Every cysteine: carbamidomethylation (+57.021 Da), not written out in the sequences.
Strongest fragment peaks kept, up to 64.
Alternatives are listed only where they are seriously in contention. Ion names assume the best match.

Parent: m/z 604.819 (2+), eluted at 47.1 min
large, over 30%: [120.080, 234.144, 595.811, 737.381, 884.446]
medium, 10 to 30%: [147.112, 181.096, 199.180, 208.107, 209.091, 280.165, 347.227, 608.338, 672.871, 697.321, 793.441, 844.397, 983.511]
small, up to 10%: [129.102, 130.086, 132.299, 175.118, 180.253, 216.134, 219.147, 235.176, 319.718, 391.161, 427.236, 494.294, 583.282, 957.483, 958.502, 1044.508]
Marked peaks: 120.080 [imm(F)], 129.102 [y1-H2O], 130.086 [y1-NH3], 147.112 [y1], 208.107 [b2-H2O], 209.091 [b2-NH3], 216.134 [y2-H2O], 234.144 [y2], 347.227 [y3], 391.161 [internal FEN], 494.294 [y4], 583.282 [b5-H2O], 595.811 [prec-H2O 2+], 608.338 [y5], 697.321 [b6-H2O], 737.381 [y6], 844.397 [b7-H2O], 884.446 [y7], 957.483 [b8-H2O], 983.511 [y8], 1044.508 [b9-H2O]
Candidates: {"QPVFENFLSK": "99%"}
PTMs: none; Molecular formula: C57H85N13O16; Calculated monoisotopic mass: 1207.6237 Da; Protein match: Peptide-N(4)-(N-acetyl-beta-glucosaminyl)asparagine amidase (png-1, Q9TW67); Neutral mass: 1207.623 Da

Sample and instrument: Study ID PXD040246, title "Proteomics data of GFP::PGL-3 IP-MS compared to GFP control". Sample species: Caenorhabditis elegans. Sample conditions: material: embryos; treatment: heat stress (26 °C); extract: GFP-Trap immunoprecipitation. Digestion enzyme: trypsin. Setup: Orbitrap Exploris 480, HCD.